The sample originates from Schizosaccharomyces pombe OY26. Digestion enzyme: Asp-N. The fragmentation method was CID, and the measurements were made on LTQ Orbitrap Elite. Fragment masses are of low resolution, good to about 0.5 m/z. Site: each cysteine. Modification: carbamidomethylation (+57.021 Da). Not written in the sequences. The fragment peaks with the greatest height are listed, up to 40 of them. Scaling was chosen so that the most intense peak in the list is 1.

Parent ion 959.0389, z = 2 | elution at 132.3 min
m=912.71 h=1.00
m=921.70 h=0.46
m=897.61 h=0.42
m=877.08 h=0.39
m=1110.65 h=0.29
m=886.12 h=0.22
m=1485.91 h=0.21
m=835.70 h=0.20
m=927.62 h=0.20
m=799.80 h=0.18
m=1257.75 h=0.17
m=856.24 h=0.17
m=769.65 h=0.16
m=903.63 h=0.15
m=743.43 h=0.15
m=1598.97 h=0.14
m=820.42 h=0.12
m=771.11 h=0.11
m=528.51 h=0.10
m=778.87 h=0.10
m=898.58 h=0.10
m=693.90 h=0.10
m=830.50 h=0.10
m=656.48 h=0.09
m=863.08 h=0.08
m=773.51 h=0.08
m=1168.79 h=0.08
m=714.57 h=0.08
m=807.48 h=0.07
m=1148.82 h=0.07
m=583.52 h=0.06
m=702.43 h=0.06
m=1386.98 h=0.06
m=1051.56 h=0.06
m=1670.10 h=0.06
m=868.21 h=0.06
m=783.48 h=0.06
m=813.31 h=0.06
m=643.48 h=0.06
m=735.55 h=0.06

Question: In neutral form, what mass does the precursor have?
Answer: 1916.063 Da, obtained as 2 × (m/z − 1.00728).

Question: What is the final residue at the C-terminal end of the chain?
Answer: Glycine (G)

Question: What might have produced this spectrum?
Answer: DVSLLKIQGGVFEVLATAG
Estimated probability: 99%

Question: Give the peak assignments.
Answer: {"528.51": "b5", "643.48": "y7-17", "656.48": "b6", "693.90": "b13^2", "769.65": "b7", "807.48": "y8", "835.70": "b16^2", "877.08": "b17-18^2", "886.12": "b17^2", "897.61": "b8", "898.58": "b8 M+1", "912.71": "b18-18^2", "921.70": "b18^2", "1110.65": "b11", "1148.82": "y12", "1257.75": "b12", "1386.98": "b13", "1485.91": "b14", "1598.97": "b15", "1670.10": "b16"}

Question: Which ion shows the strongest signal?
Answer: The annotation at m/z 912.71 is b18-18^2, which stands for the first 18 residues (DVSLLKIQGGVFEVLATA), charge 2+ after loss of water.